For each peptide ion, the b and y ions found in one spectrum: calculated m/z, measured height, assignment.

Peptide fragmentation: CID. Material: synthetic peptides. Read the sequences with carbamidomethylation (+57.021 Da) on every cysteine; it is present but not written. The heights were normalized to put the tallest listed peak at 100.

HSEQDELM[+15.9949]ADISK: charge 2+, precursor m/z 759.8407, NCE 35
225.098 21 b2
234.145 23 y2
340.668 1 y6²⁺
347.229 53 y3
354.141 14 b3
363.638 1 b6²⁺
397.210 1 y7²⁺
420.180 4 b7²⁺
461.731 1 y8²⁺
462.256 21 y4
482.199 14 b4
493.698 11 b8²⁺
519.245 1 y9²⁺
529.216 4 b9²⁺
533.293 30 y5
583.274 6 y10²⁺
586.730 5 b10²⁺
597.226 84 b5
643.272 1 b11²⁺
647.795 1 y11²⁺
680.328 30 y6
686.788 9 b12²⁺
691.311 10 y12²⁺
726.269 38 b6
793.412 34 y7
839.353 47 b7
922.455 82 y8
986.388 29 b8
1037.482 35 y9
1057.426 22 b9
1165.541 40 y10
1172.452 100 b10
1285.536 64 b11
1294.583 99 y11
1372.568 25 b12
1381.615 61 y12

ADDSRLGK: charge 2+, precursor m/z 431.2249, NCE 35
147.113 10 y1
187.071 13 b2
204.134 5 y2
237.163 1 y4²⁺
273.119 2 b5²⁺
280.679 23 y5²⁺
302.098 10 b3
317.218 9 y3
329.661 9 b6²⁺
338.193 100 y6²⁺
358.172 4 b7²⁺
389.130 4 b4
395.706 32 y7²⁺
473.319 8 y4
545.231 10 b5
560.352 22 y5
658.315 11 b6
675.378 27 y6
715.337 19 b7
790.405 5 y7

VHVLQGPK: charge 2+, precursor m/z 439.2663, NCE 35
147.113 1 y1
215.126 1 y4²⁺
225.147 1 b4²⁺
237.135 58 b2
244.166 2 y2
271.668 1 y5²⁺
301.187 7 y3
321.203 1 y6²⁺
336.203 22 b3
389.732 69 y7²⁺
429.246 7 y4
449.287 2 b4
542.330 29 y5
577.346 5 b5
634.367 3 b6
641.398 100 y6
731.420 1 b7
778.457 1 y7

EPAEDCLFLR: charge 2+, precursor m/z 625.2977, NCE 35
175.119 2 y1
227.103 1 b2
288.203 56 y2
298.140 4 b3
354.697 1 y5²⁺
412.210 1 y6²⁺
427.182 1 b4
435.271 100 y3
476.731 5 y7²⁺
512.250 44 y8²⁺
542.209 2 b5
548.355 31 y4
560.776 4 y9²⁺
702.240 1 b6
708.386 46 y5
815.324 1 b7
823.413 97 y6
952.456 14 y7
962.392 1 b8
1023.493 10 y8
1075.476 1 b9
1120.546 1 y9

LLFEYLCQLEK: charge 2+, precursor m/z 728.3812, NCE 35
227.175 8 b2
276.155 11 y2
339.168 1 y5²⁺
374.244 11 b3
389.239 11 y3
477.242 2 y7²⁺
503.286 20 b4
517.298 22 y4
541.763 2 y8²⁺
615.297 100 y9²⁺
666.350 29 b5
671.839 8 y10²⁺
677.329 87 y5
779.434 43 b6
790.413 62 y6
939.464 14 b7
953.476 72 y7
1067.523 15 b8
1082.519 43 y8
1180.607 31 b9
1229.587 67 y9
1309.650 42 b10
1342.671 1 y10

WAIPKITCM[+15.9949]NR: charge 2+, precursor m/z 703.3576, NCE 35
258.124 29 b2
289.162 2 y2
349.141 2 y5²⁺
355.223 4 b6²⁺
371.208 17 b3
405.683 4 y6²⁺
436.197 4 y3
468.261 4 b4
469.731 10 y7²⁺
518.257 100 y8²⁺
559.280 4 b9²⁺
574.799 23 y9²⁺
596.228 7 y4
596.355 7 b5
610.318 9 y10²⁺
616.302 9 b10²⁺
697.276 22 y5
709.440 4 b6
810.360 29 y6
810.487 29 b7
938.455 6 y7
970.518 5 b8
1035.507 88 y8
1117.553 2 b9
1148.591 5 y9
1219.629 1 y10
1231.596 4 b10

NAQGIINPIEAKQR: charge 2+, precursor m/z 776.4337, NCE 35
303.178 5 y2
314.146 8 b3
371.167 12 b4
421.248 2 y7²⁺
431.272 7 y3
478.270 2 y8²⁺
484.251 15 b5
502.310 28 y4
591.354 3 y10²⁺
597.336 8 b6
619.864 15 y11²⁺
625.349 1 b12²⁺
631.352 13 y5
683.894 34 y12²⁺
689.378 1 b13²⁺
711.378 8 b7
719.412 14 y13²⁺
744.436 11 y6
808.431 2 b8
841.489 87 y7
921.515 3 b9
955.532 100 y8
1050.558 9 b10
1068.616 98 y9
1121.595 2 b11
1181.700 10 y10
1238.722 33 y11
1249.690 3 b12
1366.780 3 y12
1377.749 3 b13

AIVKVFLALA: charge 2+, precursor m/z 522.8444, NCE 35
185.128 4 b2
203.139 7 y2
256.184 1 b5²⁺
274.176 2 y3
284.197 1 b3
329.718 1 b6²⁺
381.250 1 y7²⁺
386.260 1 b7²⁺
387.260 5 y4
412.292 2 b4
421.779 16 b8²⁺
430.784 1 y8²⁺
478.321 100 b9²⁺
487.326 1 y9²⁺
511.360 3 b5
534.329 2 y5
633.397 1 y6
658.429 6 b6
761.492 2 y7
771.513 10 b7
842.550 42 b8
860.560 8 y8
955.634 1 b9

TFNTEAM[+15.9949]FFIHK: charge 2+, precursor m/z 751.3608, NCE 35
249.123 9 b2
284.172 16 y2
363.166 6 b3
397.256 18 y3
455.236 1 y7²⁺
464.214 7 b4
519.758 3 y8²⁺
544.324 26 y4
570.281 10 y9²⁺
593.257 9 b5
627.303 95 y10²⁺
664.294 4 b6
678.308 6 b11²⁺
691.393 33 y5
700.837 17 y11²⁺
811.329 3 b7
838.428 35 y6
909.465 100 y7
958.398 6 b8
1038.508 49 y8
1105.466 9 b9
1139.555 43 y9
1218.550 13 b10
1253.598 41 y10
1355.609 25 b11
1400.667 1 y11

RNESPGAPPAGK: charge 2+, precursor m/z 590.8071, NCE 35
204.134 3 y2
271.151 2 b2
275.171 1 y3
356.672 1 b7²⁺
372.224 9 y4
400.194 8 b3
405.199 6 b8²⁺
453.725 1 b9²⁺
469.277 71 y5
487.226 7 b4
489.244 1 b10²⁺
512.757 4 y11²⁺
517.754 1 b11²⁺
540.314 2 y6
584.279 1 b5
597.336 1 y7
641.300 4 b6
694.388 9 y8
712.337 100 b7
781.420 6 y9
809.390 7 b8
906.443 1 b9
910.463 1 y10
977.480 11 b10
1024.506 1 y11
1034.501 5 b11

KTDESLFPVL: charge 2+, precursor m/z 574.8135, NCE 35
230.150 1 b2
231.170 2 y2
281.129 1 b5²⁺
328.223 76 y3
337.671 1 b6²⁺
345.177 1 b3
411.206 3 b7²⁺
474.219 5 b4
475.292 34 y4
509.266 57 b9²⁺
561.251 2 b5
588.376 1 y5
674.336 37 b6
675.408 16 y6
804.450 2 y7
821.404 100 b7
918.457 2 b8
919.477 2 y8
1017.525 42 b9
1020.525 1 y9

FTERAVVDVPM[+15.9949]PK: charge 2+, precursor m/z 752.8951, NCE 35
244.166 6 y2
249.123 1 b2
378.166 1 b3
391.201 3 y3
401.212 1 y7²⁺
402.224 1 b7²⁺
450.747 1 y8²⁺
486.265 1 y9²⁺
488.254 15 y4
509.272 1 b9²⁺
534.267 2 b4
564.316 4 y10²⁺
587.322 62 y5
605.304 2 b5
631.316 2 b11²⁺
679.361 1 y12²⁺
702.349 4 y6
704.373 3 b6
801.417 3 y7
803.441 4 b7
900.486 2 y8
918.468 100 b8
971.523 1 y9
1017.536 29 b9
1114.589 2 b10
1127.624 1 y10
1261.625 15 b11
1358.677 1 b12